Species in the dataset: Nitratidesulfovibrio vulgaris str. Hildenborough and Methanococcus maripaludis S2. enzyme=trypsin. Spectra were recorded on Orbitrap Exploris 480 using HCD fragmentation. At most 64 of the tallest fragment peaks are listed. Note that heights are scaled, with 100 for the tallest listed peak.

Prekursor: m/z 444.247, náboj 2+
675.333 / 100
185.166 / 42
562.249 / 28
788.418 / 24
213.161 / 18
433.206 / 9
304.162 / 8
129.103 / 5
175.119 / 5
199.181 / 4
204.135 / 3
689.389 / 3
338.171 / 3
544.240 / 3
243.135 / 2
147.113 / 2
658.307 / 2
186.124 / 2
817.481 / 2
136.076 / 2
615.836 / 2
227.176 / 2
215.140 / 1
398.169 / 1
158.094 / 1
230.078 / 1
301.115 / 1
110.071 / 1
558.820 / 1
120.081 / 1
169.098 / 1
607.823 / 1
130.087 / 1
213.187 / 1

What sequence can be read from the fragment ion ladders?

The 2+ precursor at m/z 444.247 corresponds to a neutral mass of 886.479 Da.

Here is the y series, read from the C-terminus and starting from water plus a proton (19.018):
y1 175.119: +156.101 = R
y2 304.162: +129.043 = E
y3 433.206: +129.044 = E
y4 562.249: +129.043 = E
y5 675.333: +113.084 = L/I
y6 788.418: +113.085 = L/I
How far from the last y ion to MH+? 99.07 = V

Matched to VLLEEER, 886.476 Da calc. Note that the steps do not separate L from I.

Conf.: firm, 99%
What each peak is:
ion	m/z
y1	175.12
y2	304.16
y3	433.21
y4	562.25
y5	675.33
y5²⁺	338.17
y6	788.42
b2	213.16
y1-NH3	158.09
y4-H2O	544.24
y5-NH3	658.31
a2	185.17
LL-CO internal	199.18
LE-CO internal	215.14
LL internal	227.18
LE internal	243.14